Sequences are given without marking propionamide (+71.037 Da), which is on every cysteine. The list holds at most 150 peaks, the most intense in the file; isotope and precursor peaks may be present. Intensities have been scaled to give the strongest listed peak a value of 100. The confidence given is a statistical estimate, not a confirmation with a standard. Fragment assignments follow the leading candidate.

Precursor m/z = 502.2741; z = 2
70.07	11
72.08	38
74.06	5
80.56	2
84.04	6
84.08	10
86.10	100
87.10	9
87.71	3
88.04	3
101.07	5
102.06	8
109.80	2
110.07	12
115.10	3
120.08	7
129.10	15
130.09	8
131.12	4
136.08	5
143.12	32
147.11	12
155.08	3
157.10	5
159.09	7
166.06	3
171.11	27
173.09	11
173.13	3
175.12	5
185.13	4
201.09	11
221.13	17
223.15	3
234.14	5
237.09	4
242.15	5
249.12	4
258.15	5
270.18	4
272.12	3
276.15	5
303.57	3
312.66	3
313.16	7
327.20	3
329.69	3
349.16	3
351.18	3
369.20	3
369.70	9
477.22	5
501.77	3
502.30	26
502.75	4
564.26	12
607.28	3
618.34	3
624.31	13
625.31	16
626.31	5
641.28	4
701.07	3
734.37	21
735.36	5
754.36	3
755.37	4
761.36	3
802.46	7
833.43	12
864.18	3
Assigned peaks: immonium L/I = 86.10; immonium V = 72.08; a2 = 143.12; b2 = 171.11; y8 = 734.37; y1-H2O = 129.10; y1 = 147.11; y9 = 833.43; y6 = 564.26; immonium K-NH3 = 84.08; immonium L/I 13C = 87.10; y1-NH3 = 130.09; y5 = 477.22; y8 13C = 735.36; internal GLS = 258.15; y2 = 234.14; internal VG = 157.10; b3 = 270.18; b4 = 327.20; immonium D = 88.04
Match: AVVGLSGDASK (0.99)
Mods: none | Chemical formula: C42H74N12O16 | Theoretical neutral mass: 1002.5346 Da | Mass error: -0.9 ppm | Bonds covered: 7 of 10 | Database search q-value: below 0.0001 | From protein: Vacuolar protein sorting-associated protein 8 homolog (VPS8, A0A3Q1MA47) | Order taken from the database: A1-V2, G7-A9

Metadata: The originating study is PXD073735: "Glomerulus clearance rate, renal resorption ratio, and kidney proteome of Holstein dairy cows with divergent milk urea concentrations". Taxonomy: Bos taurus. Conditions of this sample: strain: German Holstein; material: kidney cortex and medulla; medium: total mixed ration, 15% crude protein. Digested with trypsin. Measurements were performed with Q Exactive HF as the instrument.